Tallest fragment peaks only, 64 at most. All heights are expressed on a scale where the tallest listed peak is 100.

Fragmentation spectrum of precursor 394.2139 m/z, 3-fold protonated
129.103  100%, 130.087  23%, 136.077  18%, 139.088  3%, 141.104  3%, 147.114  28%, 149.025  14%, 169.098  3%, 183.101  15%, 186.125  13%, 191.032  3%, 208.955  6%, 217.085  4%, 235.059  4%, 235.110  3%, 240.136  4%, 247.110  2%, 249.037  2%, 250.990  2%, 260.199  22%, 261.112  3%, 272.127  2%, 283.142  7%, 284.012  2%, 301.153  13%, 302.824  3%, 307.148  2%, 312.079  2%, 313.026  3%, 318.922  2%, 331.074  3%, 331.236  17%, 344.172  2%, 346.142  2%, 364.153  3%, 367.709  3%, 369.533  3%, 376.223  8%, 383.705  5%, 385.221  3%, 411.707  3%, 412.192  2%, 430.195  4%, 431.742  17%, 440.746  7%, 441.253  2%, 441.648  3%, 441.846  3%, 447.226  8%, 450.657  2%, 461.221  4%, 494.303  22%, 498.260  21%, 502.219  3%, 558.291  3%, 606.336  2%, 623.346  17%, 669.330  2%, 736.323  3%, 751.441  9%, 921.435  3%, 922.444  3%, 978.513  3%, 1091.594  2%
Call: GKDEKEYALK
Match probability: 99%
Formula: C52H85N13O18
Share of listed intensity explained: 75%
Order not fixed by the main ion series: G1-K2
Ions assigned:
- 129.103: y1-H2O
- 130.087: y1-NH3
- 136.077: immonium Y
- 147.114: y1
- 169.098: b2-NH3
- 186.125: b2
- 235.110: internal YA
- 260.199: y2
- 283.142: b3-H2O
- 301.153: b3
- 331.236: y3
- 344.172: b6^2
- 346.142: internal EYA-H2O
- 364.153: internal EYA
- 367.709: y6-NH3^2
- 376.223: y6^2
- 430.195: b4
- 431.742: y7-H2O^2
- 440.746: y7^2
- 461.221: b8^2
- 494.303: y4
- 498.260: y8^2
- 502.219: internal DEKE
- 558.291: b5
- 623.346: y5
- 669.330: b6-H2O
- 751.441: y6
- 921.435: b8
- 922.444: b8 isotope

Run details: Species sampled: Homo sapiens. The experiment used HCD for fragmentation.